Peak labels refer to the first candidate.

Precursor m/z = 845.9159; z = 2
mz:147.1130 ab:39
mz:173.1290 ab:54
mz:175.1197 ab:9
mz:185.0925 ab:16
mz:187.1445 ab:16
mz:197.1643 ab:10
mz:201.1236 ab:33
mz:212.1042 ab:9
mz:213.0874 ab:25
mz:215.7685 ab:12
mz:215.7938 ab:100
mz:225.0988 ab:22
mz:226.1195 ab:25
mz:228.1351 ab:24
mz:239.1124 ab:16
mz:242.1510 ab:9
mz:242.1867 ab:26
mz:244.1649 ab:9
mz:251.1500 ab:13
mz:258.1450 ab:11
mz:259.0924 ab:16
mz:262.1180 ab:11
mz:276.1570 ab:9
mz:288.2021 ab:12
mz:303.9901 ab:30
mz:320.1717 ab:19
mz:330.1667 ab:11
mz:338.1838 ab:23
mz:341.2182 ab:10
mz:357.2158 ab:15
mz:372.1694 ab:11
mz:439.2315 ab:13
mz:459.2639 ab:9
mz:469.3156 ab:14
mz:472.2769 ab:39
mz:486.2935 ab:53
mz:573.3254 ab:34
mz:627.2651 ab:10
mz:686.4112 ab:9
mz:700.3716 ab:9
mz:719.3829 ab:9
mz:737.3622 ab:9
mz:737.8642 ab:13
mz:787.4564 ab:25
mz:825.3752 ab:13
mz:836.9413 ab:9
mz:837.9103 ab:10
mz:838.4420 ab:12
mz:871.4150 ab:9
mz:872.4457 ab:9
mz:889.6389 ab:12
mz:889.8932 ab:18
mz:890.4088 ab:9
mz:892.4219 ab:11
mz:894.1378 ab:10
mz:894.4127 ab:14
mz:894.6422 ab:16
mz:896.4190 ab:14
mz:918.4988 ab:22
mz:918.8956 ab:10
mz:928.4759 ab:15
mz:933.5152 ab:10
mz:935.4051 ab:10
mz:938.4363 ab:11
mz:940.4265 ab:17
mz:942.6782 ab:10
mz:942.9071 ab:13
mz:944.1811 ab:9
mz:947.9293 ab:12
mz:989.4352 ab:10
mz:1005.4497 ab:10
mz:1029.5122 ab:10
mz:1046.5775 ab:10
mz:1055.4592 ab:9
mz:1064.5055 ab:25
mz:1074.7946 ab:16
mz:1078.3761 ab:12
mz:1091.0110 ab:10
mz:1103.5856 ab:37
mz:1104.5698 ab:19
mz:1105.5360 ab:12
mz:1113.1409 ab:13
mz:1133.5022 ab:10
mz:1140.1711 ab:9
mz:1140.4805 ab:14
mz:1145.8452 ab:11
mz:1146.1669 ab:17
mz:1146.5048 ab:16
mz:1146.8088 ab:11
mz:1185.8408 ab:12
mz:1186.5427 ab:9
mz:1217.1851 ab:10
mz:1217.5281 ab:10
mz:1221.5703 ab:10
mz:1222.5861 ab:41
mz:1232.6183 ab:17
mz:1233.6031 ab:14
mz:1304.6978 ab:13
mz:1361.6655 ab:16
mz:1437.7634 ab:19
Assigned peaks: 147.11 y1, 276.16 y2, 486.29 y4, 573.33 y5, 686.41 y6, 787.46 y7, 918.50 y8, 1103.59 y10, 1232.62 y11, 1361.67 y12, 201.12 b2, 330.17 b3, 258.15 y2-H2O, 627.27 b6-H2O, 173.13 a2
Best match: SLEEEGQMTLSPLEK (99%)
Mods: none | Formula: C71H119N17O28S | Theoretical neutral mass: 1689.8131 Da | Mass error: +2.4 ppm | Bond coverage: 11 of 14 | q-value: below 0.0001 | Source protein: Nestin (NES, A0AAA9SDR8) | Protein's organism: Bos taurus | Observed mass: 1689.817 Da | Order taken from the database: S1-L2, G6-Q7, P12-L13

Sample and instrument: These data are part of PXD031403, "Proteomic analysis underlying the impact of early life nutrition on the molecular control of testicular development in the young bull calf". Sample origin: Bos taurus. Sample details: material: testes parenchyma. Proteolysis: trypsin. The fragmentation method was HCD, and the measurements were made on Q Exactive.